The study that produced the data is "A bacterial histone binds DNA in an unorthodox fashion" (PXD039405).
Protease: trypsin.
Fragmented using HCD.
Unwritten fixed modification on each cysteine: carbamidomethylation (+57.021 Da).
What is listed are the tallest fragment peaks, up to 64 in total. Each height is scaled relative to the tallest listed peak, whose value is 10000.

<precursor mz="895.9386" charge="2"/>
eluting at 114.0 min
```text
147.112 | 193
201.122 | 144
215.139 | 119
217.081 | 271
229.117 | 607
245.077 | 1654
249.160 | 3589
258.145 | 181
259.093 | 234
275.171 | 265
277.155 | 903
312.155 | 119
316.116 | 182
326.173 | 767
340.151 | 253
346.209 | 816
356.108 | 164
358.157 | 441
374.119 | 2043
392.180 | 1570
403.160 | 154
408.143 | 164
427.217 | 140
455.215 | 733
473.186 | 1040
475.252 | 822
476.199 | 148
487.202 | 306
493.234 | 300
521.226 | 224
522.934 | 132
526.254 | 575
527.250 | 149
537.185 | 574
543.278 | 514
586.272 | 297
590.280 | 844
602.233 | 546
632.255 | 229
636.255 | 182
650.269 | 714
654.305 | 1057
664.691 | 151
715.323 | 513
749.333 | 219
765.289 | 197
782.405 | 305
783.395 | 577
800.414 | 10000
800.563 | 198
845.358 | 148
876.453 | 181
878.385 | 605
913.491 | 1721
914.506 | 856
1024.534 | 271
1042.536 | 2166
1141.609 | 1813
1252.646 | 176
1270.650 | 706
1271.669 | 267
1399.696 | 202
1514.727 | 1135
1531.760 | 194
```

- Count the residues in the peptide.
  It contains 15 residues.

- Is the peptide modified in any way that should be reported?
  None to report.

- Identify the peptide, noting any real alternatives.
    YIDEEVEIPLDEAQK, 99%

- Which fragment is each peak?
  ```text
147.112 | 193 y1
201.122 | 144 internal-ID-CO
215.139 | 119 n/a
217.081 | 271 internal-DE-CO
229.117 | 607 internal-ID
245.077 | 1654 internal-DE
249.160 | 3589 a2
258.145 | 181 y2-NH3
259.093 | 234 internal-EE
275.171 | 265 y2
277.155 | 903 b2
312.155 | 119 n/a
316.116 | 182 internal-DEA
326.173 | 767 internal-PLD
340.151 | 253 n/a
346.209 | 816 y3
356.108 | 164 internal-DEE-H2O
358.157 | 441 n/a
374.119 | 2043 internal-DEE
392.180 | 1570 b3
403.160 | 154 n/a
408.143 | 164 n/a
427.217 | 140 n/a
455.215 | 733 internal-PLDE
473.186 | 1040 internal-DEEV
475.252 | 822 y4
476.199 | 148 n/a
487.202 | 306 internal-IDEE
493.234 | 300 n/a
521.226 | 224 b4
522.934 | 132 n/a
526.254 | 575 internal-PLDEA
527.250 | 149 n/a
537.185 | 574 n/a
543.278 | 514 n/a
586.272 | 297 n/a
590.280 | 844 y5
602.233 | 546 n/a
632.255 | 229 b5-H2O
636.255 | 182 n/a
650.269 | 714 b5
654.305 | 1057 internal-PLDEAQ
664.691 | 151 n/a
715.323 | 513 n/a
749.333 | 219 b6
765.289 | 197 n/a
782.405 | 305 y7-H2O
783.395 | 577 y7-NH3
800.414 | 10000 y7
800.563 | 198 n/a
845.358 | 148 n/a
876.453 | 181 n/a
878.385 | 605 b7
913.491 | 1721 y8
914.506 | 856 n/a
1024.534 | 271 y9-H2O
1042.536 | 2166 y9
1141.609 | 1813 y10
1252.646 | 176 y11-H2O
1270.650 | 706 y11
1271.669 | 267 n/a
1399.696 | 202 y12
1514.727 | 1135 y13
1531.760 | 194 n/a
```

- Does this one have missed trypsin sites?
  It has none.

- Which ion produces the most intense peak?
  m/z 800.414 is y7: the last 7 residues (PLDEAQK), charge 1+.